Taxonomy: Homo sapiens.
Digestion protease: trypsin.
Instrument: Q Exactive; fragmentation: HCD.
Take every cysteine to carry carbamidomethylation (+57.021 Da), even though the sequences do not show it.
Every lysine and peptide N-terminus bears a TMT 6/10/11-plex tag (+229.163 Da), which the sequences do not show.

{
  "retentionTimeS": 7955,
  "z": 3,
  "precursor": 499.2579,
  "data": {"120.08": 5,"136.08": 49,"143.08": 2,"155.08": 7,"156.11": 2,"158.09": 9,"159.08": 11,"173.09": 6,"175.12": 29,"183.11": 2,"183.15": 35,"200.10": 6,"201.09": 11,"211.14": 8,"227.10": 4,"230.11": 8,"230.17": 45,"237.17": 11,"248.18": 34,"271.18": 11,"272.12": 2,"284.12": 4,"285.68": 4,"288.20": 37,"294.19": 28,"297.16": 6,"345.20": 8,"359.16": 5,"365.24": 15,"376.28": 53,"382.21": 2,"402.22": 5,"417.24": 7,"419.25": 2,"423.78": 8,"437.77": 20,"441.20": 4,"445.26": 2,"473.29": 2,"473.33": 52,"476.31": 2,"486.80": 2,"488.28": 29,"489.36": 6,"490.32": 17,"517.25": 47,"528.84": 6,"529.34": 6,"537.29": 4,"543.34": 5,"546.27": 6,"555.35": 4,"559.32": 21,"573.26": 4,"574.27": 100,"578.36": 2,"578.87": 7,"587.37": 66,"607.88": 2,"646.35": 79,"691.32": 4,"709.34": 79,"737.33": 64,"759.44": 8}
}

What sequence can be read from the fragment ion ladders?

The precursor at m/z 499.2579, charge 3+, has a neutral mass of 1494.752 Da.

In the y series, reading runs from the C-terminus and begins at water plus a proton (19.018):
y1 175.12: +156.10 = R
y2 288.20: +113.08 = L/I
y3 417.24: +129.04 = E
y4 488.28: +71.04 = A
y5 559.32: +71.04 = A
y6 646.35: +87.03 = S
y7 759.44: +113.09 = L/I
Mass difference, last y ion to MH+: 736.32 = a gap that this step does not resolve

b ions, from the N-terminus, starting at a proton (1.007):
b1 345.20: +344.19 = D with the terminal +229.16
b2 402.22: +57.02 = G
b3 517.25: +115.03 = a mass that would fit D
b4 574.27: +57.02 = G
b5 737.33: +163.06 = Y

These singly charged ions give only part of the sequence: DG{115.03}GYLSAAELR. Mass does not tell L from I, so L stands for either.

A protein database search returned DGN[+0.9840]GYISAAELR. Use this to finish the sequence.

115.03 = N[+0.9840] (calculated 115.027)
Whole peptide: calculated 1494.752 Da, measured 1494.752.

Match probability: 99%
Peak identities: y1 +R at 175.12 | y2 +L at 288.20 | y3 +E at 417.24 | y4 +A at 488.28 | y5 +A at 559.32 | y6 +S at 646.35 | y7 +I at 759.44 | b1 +D at 345.20 | b2 +G at 402.22 | b3 +N[+0.9840] at 517.25 | b4 +G at 574.27 | b5 +Y at 737.33 | y1-NH3 at 158.09 | y2-NH3 at 271.18 | a4 at 546.27 | a5 at 709.34 | internal AA at 143.08 | internal SA at 159.08 | internal AE-CO at 173.09 | internal AE at 201.09 | internal SAA at 230.11 | internal AAE at 272.12 | internal SAAE at 359.16 | Imm-Y at 136.08 | tag ion at 230.17